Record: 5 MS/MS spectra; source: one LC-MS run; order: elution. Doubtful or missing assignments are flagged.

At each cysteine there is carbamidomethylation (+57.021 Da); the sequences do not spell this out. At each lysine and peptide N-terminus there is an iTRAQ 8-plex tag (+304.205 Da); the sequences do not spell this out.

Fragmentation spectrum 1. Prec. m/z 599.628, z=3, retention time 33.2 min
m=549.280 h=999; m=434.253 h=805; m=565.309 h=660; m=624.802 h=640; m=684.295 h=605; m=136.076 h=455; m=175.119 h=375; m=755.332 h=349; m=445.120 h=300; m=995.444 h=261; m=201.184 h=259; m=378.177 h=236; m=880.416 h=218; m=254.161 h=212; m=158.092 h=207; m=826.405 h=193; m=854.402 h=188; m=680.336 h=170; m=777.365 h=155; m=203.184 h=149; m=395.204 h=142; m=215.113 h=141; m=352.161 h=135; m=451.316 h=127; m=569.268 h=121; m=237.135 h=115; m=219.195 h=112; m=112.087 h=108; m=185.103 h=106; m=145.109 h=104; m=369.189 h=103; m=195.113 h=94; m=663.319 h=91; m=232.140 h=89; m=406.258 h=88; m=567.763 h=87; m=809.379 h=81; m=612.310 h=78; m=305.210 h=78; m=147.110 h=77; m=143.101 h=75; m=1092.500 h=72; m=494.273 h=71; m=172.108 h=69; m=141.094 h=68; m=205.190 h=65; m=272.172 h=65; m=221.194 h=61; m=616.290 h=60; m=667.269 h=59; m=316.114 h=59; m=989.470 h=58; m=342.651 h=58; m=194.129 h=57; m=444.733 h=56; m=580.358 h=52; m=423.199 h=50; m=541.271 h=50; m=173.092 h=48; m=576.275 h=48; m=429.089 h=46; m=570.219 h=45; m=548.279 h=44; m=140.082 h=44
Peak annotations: y1 +R 175.119 | y2 +G 232.140 | y3 +Y 395.204 | y4 +V 494.273 | y5 +A 565.309 | y6 +D 680.336 | y7 +E 809.379 | y8 +A 880.416 | y9 +D 995.444 | y10²⁺ +R 576.275 | y11²⁺ +P 624.802 | b1 +E 434.253 | b2 +D 549.280 | y1-NH3 158.092 | y2-NH3 215.113 | y3-NH3 378.177 | y5-NH3 548.279 | y10-NH3²⁺ 567.763 | y11-NH3²⁺ 616.290 | a1 406.258 | int(PR) 254.161 | int(DAE) 316.114 | int(DPR) 369.189 | int(PRDAE) 569.268 | int(PRDAED) 684.295 | Imm-R-NH3 112.087 | Imm-Y 136.076 | whole tag 305.210
Match: EDPRDAEDAVYGR
Confidence: 0.99
Competing matches: none in contention
Chemical formula: C68[13C]7H117N22[15N]O28
Explained intensity: 66%

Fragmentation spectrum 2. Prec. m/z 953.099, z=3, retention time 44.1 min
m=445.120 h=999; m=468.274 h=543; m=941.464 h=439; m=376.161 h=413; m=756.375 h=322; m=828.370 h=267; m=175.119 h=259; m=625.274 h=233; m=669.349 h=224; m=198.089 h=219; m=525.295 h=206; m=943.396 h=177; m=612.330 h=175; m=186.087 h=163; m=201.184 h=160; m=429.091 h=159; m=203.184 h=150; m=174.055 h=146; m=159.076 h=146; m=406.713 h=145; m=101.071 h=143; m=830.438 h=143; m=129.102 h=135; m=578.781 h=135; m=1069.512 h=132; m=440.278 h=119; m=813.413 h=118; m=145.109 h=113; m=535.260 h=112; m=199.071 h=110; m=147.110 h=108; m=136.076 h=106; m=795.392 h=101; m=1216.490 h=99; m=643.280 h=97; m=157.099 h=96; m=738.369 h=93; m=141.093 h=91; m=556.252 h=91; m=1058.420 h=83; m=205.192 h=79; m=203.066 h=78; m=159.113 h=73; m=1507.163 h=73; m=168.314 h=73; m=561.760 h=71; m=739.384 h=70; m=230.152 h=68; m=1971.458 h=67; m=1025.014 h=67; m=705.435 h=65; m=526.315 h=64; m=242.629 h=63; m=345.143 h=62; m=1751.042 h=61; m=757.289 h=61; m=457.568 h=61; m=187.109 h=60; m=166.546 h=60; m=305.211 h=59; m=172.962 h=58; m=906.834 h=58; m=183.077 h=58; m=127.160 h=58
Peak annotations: y1 +R 175.119 | y3 +YW[+31.9898] 556.252 | y4 +S 643.280 | y6 +AN 828.370 | y7 +D 943.396 | y8 +D 1058.420 | y10 +AS 1216.490 | b1 +Y 468.274 | b2 +G 525.295 | b3 +S 612.330 | b4 +G 669.349 | b5 +S 756.375 | b6 +G 813.413 | b7 +Q 941.464 | b8 +Q 1069.512 | y2-NH3 376.161 | y4-H2O 625.274 | b5-H2O 738.369 | b6-H2O 795.392 | a1 440.278 | int(GV-CO) 129.102 | int(GV) 157.099 | int(TG) 159.076 | int(SV-CO) 159.113 | int(GQ) 186.087 | int(SV) 187.109 | int(SD) 203.066 | Imm-Q 101.071 | Imm-Y 136.076 | whole tag 305.211 | b5-H2O 13C 739.384
Match: YGSGSGQQSVTGVEASDDANSYW[+31.9898]R
Confidence: 0.90
Competing matches: none in contention
Chemical formula: C112[13C]7H177N34[15N]O47
Explained intensity: 57%

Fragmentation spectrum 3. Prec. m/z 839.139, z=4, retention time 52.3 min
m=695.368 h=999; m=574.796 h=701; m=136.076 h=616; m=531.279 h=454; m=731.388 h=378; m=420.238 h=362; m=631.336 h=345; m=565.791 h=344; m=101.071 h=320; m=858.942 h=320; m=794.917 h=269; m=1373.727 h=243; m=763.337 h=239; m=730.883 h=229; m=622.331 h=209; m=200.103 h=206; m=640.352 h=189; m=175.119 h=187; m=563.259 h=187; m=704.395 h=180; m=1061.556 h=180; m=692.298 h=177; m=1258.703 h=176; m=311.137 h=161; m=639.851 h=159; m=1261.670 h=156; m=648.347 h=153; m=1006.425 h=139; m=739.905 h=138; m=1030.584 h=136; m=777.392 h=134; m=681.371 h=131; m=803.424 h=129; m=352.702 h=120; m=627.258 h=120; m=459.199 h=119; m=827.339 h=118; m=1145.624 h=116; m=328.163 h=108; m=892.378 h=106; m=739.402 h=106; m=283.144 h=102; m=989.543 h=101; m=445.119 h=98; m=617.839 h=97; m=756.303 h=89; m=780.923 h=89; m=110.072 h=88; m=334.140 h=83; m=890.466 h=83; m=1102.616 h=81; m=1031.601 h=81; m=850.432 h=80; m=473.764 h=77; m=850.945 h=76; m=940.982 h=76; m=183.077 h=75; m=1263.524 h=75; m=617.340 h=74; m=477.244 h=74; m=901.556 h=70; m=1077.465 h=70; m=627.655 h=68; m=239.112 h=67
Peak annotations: y1 +R 175.119 | y4 +SW[+31.9898]M[+15.9949] 627.258 | y5 +E 756.303 | y6 +A 827.339 | b3 +RQD 704.395 | b3²⁺ 352.702 | b5²⁺ +LE 473.764 | b6 +D 1061.556 | b6²⁺ 531.279 | b7²⁺ +S 574.796 | b8 +L 1261.670 | b8²⁺ 631.336 | b9²⁺ +Q 695.368 | b10²⁺ +A 730.883 | b11²⁺ +Q 794.917 | b12²⁺ +Q 858.942 | y4-CH4SO 563.259 | y5-CH4SO 692.298 | y6-CH4SO 763.337 | y7-CH4SO 892.378 | y8-CH4SO 1006.425 | y9-CH4SO 1077.465 | y11-CH4SO 1263.524 | b7-H2O²⁺ 565.791 | b8-H2O²⁺ 622.331 | b12-NH3²⁺ 850.432 | int(QA) 200.103 | int(YF-CO) 283.144 | int(YF) 311.137 | int(QAQ) 328.163 | int(FAD) 334.140 | Imm-Q 101.071 | Imm-Y 136.076 | b10²⁺ 13C 731.388 | b12-NH3²⁺ 13C 850.945
Match: RQDLEDSLQAQQYFADANEAESW[+31.9898]M[+15.9949]R
Confidence: 0.85
Competing matches: none in contention
Chemical formula: C134[13C]7H213N40[15N]O52S
Explained intensity: 70%

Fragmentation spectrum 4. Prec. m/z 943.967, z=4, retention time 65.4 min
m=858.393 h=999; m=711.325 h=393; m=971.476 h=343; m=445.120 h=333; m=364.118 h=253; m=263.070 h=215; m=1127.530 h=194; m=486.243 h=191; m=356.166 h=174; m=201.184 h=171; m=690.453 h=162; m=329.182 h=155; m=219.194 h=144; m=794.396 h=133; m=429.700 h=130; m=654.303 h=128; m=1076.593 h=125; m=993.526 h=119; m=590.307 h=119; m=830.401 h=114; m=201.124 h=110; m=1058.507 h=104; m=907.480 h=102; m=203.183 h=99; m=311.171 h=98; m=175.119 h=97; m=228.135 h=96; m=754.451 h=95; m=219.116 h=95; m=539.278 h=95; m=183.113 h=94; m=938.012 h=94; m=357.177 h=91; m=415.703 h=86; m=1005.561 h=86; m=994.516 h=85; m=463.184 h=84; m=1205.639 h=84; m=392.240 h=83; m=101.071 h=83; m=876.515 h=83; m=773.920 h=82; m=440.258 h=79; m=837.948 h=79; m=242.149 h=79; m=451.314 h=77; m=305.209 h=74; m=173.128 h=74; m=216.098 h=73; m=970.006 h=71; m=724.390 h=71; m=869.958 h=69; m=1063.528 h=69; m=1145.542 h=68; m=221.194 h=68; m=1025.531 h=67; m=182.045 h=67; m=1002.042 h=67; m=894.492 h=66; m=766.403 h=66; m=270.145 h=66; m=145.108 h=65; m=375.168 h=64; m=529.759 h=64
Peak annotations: y1 +R 175.119 | b1 +S 392.240 | b2 +M[+15.9949] 539.278 | b3 +D 654.303 | b4 +G 711.325 | b5 +F 858.393 | b6 +L 971.476 | b7 +S 1058.507 | b8 +S 1145.542 | b3-CH4SO 590.307 | b5-CH4SO 794.396 | b6-CH4SO 907.480 | b7-CH4SO 994.516 | b8-H2O 1127.530 | a5 830.401 | int(QSI-H2O) 311.171 | int(QSI) 329.182 | int(QVE) 357.177 | Imm-Q 101.071 | whole tag 305.209
Match: SM[+15.9949]DGFLSSVTDM[+31.9898]VQSIQVELEAEADKMR
Confidence: 0.20
Competing matches: SM[+15.9949]DGFLSSVTDMVQSIQVELEAEADKM[+31.9898]R 0.15
The doubt is over which residue is modified.

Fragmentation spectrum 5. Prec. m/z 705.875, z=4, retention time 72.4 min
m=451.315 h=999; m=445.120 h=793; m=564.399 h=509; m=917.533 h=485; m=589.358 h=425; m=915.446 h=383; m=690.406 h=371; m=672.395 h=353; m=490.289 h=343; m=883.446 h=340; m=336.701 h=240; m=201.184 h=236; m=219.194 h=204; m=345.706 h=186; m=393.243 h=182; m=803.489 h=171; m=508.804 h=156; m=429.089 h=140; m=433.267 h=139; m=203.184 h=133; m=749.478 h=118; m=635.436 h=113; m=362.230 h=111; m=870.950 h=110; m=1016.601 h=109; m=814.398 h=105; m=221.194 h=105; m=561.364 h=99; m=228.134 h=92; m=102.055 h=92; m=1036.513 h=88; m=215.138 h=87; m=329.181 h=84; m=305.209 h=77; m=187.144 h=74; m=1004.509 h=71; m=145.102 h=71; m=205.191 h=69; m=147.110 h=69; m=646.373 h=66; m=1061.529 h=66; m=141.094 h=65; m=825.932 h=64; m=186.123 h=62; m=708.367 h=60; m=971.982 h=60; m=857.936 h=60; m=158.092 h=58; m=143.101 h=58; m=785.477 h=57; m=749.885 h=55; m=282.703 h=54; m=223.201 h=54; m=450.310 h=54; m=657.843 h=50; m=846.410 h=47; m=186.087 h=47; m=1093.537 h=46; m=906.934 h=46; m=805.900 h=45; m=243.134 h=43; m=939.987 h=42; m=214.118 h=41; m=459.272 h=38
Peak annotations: y1 +K 451.315 | y2 +L 564.399 | y2²⁺ 282.703 | y3 +A 635.436 | y4 +N 749.478 | y9²⁺ 657.843 | y10²⁺ +T 708.367 | y12²⁺ +EM[+15.9949] 846.410 | b1 +G 362.230 | b2 +A 433.267 | b3 +G 490.289 | b4 +V 589.358 | b5 +T 690.406 | b6 +L 803.489 | b7 +N 917.533 | b8 +V 1016.601 | y12-CH4SO²⁺ 814.398 | b5-H2O 672.395 | b6-H2O 785.477 | a4 561.364 | int(NA-CO) 158.092 | int(NA) 186.087 | int(NV-CO) 186.123 | int(TL-CO) 187.144 | int(NV) 214.118 | int(TL) 215.138 | int(LN) 228.134 | int(LE) 243.134 | int(TLN) 329.181 | Imm-E 102.055 | whole tag 305.209
Match: GAGVTLNVLEM[+15.9949]TADDLENALK and a sodium ion in place of a proton (+21.982 Da), position not fixed by the fragments
Confidence: 0.90
Competing matches: none in contention

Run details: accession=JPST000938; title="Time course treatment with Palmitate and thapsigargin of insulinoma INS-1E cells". organism=Rattus rattus. Sample details: material: INS-1E insulinoma cells; strain: INS-1E. The enzyme used for digestion was trypsin. Mass spectrometer: LTQ Orbitrap Velos. Fragmentation method: HCD.